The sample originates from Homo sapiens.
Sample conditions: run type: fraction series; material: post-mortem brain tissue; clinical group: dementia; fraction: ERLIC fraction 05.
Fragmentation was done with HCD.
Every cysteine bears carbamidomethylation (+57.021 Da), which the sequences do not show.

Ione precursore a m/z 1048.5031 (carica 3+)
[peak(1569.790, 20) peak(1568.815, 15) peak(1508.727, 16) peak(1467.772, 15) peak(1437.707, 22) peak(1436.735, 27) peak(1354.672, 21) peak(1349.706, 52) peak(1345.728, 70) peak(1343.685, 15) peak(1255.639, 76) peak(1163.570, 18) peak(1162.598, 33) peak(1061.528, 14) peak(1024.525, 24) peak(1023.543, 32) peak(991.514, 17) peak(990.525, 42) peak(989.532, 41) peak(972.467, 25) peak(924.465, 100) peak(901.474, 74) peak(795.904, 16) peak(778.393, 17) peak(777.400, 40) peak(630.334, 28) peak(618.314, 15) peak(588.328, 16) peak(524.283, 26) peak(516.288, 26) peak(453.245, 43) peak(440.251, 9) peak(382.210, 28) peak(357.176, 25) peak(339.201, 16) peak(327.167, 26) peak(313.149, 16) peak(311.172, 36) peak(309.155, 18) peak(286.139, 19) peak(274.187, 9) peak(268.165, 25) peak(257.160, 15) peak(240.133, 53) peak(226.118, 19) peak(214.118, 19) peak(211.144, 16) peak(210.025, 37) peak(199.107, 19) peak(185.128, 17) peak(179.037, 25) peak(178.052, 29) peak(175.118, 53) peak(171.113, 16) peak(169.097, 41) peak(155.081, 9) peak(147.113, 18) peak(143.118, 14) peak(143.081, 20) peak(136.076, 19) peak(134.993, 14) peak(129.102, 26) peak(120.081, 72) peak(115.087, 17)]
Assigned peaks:
115.087	a2
120.081	imm(F)
143.081	b2
175.118	y1
214.118	b3
240.133	int(AAP)
257.160	y2-NH3
274.187	y2
286.139	int(SPT)
309.155	int(PTQ-H2O)
311.172	b4
313.149	int(ASGP)
327.167	int(PTQ)
357.176	int(ASPT)
382.210	b5
453.245	b6
516.288	y5
524.283	b7
618.314	y11-NH3^2
630.334	y6
777.400	y7
924.465	y8
1023.543	y9
1349.706	y12
1436.735	y13
Proposed sequence: AAAPAAASGPNQM[Oxidation]SFTFASPTQVFFNGANVR, very high
Modifications: oxidation on M13 | Calculated mass: 3142.4931 Da | Bonds covered: 15 of 30